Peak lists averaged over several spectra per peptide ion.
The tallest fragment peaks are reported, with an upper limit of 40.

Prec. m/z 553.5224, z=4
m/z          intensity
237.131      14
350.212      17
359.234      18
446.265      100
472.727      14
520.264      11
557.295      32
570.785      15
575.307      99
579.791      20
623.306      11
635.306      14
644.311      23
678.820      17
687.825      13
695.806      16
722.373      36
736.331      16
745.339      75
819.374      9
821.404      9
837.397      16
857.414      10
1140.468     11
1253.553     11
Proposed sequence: VHLGDTPHSLTESDFESLAR, high
Mods: none
Explained intensity: 91%
Cleavages seen: 12 of 19
Annotated peaks: 359.234: y3+, 446.265: y4+, 575.307: y5+, 722.373: y6+, 837.397: y7+, 237.131: b2+, 350.212: b3+, 623.306: b6+, 857.414: b8+, 472.727: b9++, 579.791: b11++, 644.311: b12++, 687.825: b13++, 745.339: b14++, 557.295: y5-H2O+, 520.264: b10-H2O++, 570.785: b11-H2O++, 635.306: b12-H2O++, 678.820: b13-H2O++, 736.331: b14-H2O++

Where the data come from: The sample comes from Zea mays. The fragments were produced by CID.